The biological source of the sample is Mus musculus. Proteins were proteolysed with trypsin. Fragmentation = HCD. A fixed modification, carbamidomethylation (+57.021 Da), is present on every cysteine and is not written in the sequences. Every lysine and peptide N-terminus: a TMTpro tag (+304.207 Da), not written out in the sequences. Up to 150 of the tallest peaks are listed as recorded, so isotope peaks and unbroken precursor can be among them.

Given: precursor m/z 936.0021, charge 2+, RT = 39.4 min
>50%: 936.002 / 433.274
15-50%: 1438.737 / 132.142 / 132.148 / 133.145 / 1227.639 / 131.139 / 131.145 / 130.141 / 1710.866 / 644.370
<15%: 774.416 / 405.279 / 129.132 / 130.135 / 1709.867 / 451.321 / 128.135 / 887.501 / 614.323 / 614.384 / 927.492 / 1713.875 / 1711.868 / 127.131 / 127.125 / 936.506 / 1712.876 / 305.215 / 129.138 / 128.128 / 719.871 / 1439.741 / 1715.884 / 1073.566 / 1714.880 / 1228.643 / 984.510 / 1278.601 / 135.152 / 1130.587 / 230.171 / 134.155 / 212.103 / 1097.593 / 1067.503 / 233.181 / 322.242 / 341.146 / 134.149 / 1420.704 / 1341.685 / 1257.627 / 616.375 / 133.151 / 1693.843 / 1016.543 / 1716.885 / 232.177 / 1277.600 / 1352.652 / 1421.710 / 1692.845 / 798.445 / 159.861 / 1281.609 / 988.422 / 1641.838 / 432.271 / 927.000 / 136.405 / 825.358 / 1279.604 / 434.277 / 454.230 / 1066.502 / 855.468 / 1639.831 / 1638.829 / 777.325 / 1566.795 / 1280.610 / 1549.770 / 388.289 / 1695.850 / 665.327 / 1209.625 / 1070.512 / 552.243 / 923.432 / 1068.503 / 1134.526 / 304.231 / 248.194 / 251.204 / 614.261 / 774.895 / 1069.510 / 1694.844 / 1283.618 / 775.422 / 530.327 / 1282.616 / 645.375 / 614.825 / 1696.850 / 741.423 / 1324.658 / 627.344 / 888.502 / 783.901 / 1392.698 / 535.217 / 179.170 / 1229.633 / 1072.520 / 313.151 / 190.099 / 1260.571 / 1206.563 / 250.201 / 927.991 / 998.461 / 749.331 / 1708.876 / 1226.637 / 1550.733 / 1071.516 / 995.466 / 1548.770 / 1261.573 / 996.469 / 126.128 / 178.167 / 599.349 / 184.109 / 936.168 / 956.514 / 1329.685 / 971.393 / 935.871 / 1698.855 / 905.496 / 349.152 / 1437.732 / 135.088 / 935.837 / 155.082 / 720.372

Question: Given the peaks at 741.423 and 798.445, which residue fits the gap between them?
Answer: The spacing of 57.022 matches glycine (G), whose residue mass is 57.021.

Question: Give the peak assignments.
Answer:
451.321: y1 +K
614.384: y2 +Y
774.416: y3 +C
887.501: y4 +L
1016.543: y5 +E
1073.566: y6 +G
1130.587: y7 +G
1227.639: y8 +P
614.323: y8++
1341.685: y9 +N
1438.737: y10 +P
719.871: y10++
433.274: b1 +Q
530.327: b2 +P
644.370: b3 +N
741.423: b4 +P
798.445: b5 +G
855.468: b6 +G
984.510: b7 +E
1097.593: b8 +L
1257.627: b9 +C
1209.625: y8-H2O
1324.658: y9-NH3
627.344: b3-NH3
405.279: a1
616.375: a3
956.514: a7
1229.633: a9
927.000: precursor-H2O++
927.492: precursor-NH3++
936.002: precursor++
155.082: internal-PG
184.109: internal-PN-CO
212.103: internal-PN
341.146: internal-PGGE
454.230: internal-PGGEL
552.243: internal-PNPGGE
614.261: internal-PGGELC
305.215: tag ion
126.128: reporter
127.125: reporter
127.131: reporter
128.128: reporter
128.135: reporter
129.132: reporter
129.138: reporter
130.135: reporter
130.141: reporter
131.139: reporter
131.145: reporter
132.142: reporter
132.148: reporter
133.145: reporter
133.151: reporter
134.149: reporter
134.155: reporter
135.152: reporter
434.277: b1 isotope
614.825: y8++ isotope
645.375: b3 isotope
720.372: y10++ isotope
775.422: y3 isotope
888.502: y4 isotope
927.991: precursor-NH3++ isotope
936.506: precursor++ isotope
1228.643: y8 isotope
1439.741: y10 isotope

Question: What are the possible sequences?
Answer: QPNPGGELCYK
Conf.: 0.99
Competing matches: none close

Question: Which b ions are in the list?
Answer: b1, b2, b3, b4, b5, b6, b7, b8 and b9.

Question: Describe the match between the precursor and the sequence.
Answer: The calculated m/z is 936.0025, so the error is -0.4 ppm.

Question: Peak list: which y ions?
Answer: y1, y2, y3, y4, y5, y6, y7, y8, y9 and y10.